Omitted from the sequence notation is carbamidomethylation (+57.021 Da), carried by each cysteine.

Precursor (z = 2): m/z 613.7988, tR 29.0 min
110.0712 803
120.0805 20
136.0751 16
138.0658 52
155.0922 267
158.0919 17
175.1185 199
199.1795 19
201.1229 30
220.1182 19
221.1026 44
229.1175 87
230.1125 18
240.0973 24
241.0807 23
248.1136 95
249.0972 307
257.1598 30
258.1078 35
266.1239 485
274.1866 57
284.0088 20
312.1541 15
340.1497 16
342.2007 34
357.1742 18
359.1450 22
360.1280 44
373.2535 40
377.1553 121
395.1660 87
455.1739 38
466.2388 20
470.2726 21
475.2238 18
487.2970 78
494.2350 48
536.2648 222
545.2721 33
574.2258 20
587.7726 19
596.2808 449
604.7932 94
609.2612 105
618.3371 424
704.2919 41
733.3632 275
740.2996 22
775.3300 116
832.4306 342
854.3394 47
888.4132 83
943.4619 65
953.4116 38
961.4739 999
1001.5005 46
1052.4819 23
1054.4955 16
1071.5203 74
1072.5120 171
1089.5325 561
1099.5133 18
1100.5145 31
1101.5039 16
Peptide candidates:
#1 HQEVDMNVVR: 0.99
Mods: none
Calculated mass: 1225.5874 Da
Precursor mass error: -3.5 ppm
Bonds covered: 9 of 9
Species: Homo sapiens
Residues the ladder does not order: none
Labelled peaks:
110.0712: imm(H)
158.0919: y1-17
175.1185: y1
201.1229: internal EV-28
229.1175: internal EV
230.1125: internal QE-28
240.0973: internal QE-18
248.1136: b2-18
249.0972: b2-17
257.1598: y2-17
258.1078: internal QE
266.1239: b2
274.1866: y2
357.1742: internal QEV
373.2535: y3
377.1553: b3-18
395.1660: b3
466.2388: a4
470.2726: y4-17
487.2970: y4
494.2350: b4
536.2648: y9-18^2
545.2721: y9^2
604.7932: precursor-18^2
609.2612: b5
618.3371: y5
733.3632: y6
740.2996: b6
832.4306: y7
854.3394: b7
943.4619: y8-18
953.4116: b8
961.4739: y8
1052.4819: b9
1071.5203: y9-18
1072.5120: y9-17
1089.5325: y9

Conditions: Species: Homo sapiens. The peptide ions were fragmented by HCD.